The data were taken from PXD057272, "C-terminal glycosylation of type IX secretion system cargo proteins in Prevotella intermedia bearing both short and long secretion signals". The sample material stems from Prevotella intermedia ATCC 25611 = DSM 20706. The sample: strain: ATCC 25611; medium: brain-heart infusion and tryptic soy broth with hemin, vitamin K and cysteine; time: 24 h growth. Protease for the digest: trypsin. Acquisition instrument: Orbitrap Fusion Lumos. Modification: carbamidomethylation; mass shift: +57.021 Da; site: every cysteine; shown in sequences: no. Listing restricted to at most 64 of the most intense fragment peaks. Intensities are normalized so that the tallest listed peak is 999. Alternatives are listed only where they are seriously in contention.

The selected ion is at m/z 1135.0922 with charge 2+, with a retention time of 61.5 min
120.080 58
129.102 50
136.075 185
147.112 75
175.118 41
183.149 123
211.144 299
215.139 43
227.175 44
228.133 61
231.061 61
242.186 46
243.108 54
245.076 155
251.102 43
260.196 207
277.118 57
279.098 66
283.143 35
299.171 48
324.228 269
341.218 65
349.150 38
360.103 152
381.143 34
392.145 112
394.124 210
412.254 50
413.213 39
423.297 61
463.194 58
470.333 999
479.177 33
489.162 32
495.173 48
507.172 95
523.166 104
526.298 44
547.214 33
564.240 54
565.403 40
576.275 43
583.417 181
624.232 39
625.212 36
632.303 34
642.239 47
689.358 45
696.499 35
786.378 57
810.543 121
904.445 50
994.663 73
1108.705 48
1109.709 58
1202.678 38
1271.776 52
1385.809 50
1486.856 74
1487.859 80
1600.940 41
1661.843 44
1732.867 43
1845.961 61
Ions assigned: Imm-F = 120.080; y1-H2O = 129.102; Imm-Y = 136.075; y1 = 147.112; internal IP-CO = 183.149; internal IP = 211.144; internal LT = 215.139; internal II = 227.175; internal IN = 228.133; internal DD = 231.061; y2-H2O = 242.186; internal DE = 245.076; a2 = 251.102; y2 = 260.196; internal EF = 277.118; b2 = 279.098; internal NAI = 299.171; internal IIP = 324.228; internal INI = 341.218; internal YNA = 349.150; internal DDE = 360.103; internal DEF = 392.145; b3 = 394.124; internal AINI = 412.254; internal NAIN = 413.213; internal NYNA = 463.194; y4 = 470.333; a4 = 495.173; internal DDEF = 507.172; b4 = 523.166; y5 = 583.417; y6 = 696.499; y7 = 810.543; y9 = 994.663; y10 = 1108.705; y10 13C = 1109.709; y11 = 1271.776; y12 = 1385.809; y13 = 1486.856; y13 13C = 1487.859
Suggested sequence: YDDEFLTNYNAINIIPLLK - 99%
Mods: none
Precursor error: +0.9 ppm
Bond coverage: 14 of 18
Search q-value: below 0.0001
Precursor neutral mass: 2268.170 Da
Order taken from the database: Y1-D2, F5-L6, A11-I12, P16-L17